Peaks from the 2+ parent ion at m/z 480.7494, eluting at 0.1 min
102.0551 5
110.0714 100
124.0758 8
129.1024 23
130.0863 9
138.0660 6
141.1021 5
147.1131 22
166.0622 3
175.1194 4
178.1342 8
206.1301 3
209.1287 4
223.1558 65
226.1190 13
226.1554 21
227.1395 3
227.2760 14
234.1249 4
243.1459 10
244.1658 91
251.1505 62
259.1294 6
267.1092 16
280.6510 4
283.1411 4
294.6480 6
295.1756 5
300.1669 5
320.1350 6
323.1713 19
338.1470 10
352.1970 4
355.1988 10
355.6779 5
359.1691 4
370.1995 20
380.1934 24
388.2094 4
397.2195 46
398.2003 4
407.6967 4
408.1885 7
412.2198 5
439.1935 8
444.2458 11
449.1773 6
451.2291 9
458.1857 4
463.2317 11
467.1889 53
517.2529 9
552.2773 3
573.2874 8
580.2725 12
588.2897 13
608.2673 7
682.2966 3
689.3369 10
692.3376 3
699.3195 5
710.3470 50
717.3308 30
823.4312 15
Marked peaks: 102.0551 (E immonium), 110.0714 (H immonium), 129.1024 (y_1-H2O), 130.0863 (y_1-NH3), 147.1131 (y_1), 223.1558 (a_2), 226.1554 (y_2-H2O), 227.1395 (y_2-NH3), 244.1658 (y_2), 251.1505 (b_2), 259.1294 (b_4²⁺), 267.1092 (int. HE), 294.6480 (b_5²⁺), 320.1350 (int. HEA-H2O), 338.1470 (int. HEA), 355.1988 (y_3-H2O), 355.6779 (y_6²⁺), 359.1691 (b_6²⁺), 370.1995 (b_3-H2O), 380.1934 (int. LHE), 388.2094 (b_3), 407.6967 (b_7²⁺), 412.2198 (y_7²⁺), 444.2458 (y_4), 451.2291 (int. LHEA), 467.1889 (int. HEAE), 517.2529 (b_4), 573.2874 (y_5), 588.2897 (b_5), 689.3369 (a_6), 692.3376 (y_6-H2O), 699.3195 (b_6-H2O), 710.3470 (y_6), 717.3308 (b_6), 823.4312 (y_7)
Putative peptide: HLHEAEPK
Chance of being right: 0.99
Could also be: n/a
Modified residues: none
Formula: C42H65N13O13
Calculated mass: 959.4825 Da
Error: +1.8 ppm
Backbone bonds with an ion: 7 of 7
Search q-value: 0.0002
Measured neutral mass: 959.484 Da
Peptide ends: one end was not made by the enzyme
Order not shown by the fragments: none

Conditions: For digestion, trypsin was used. Spectra were acquired by HCD fragmentation.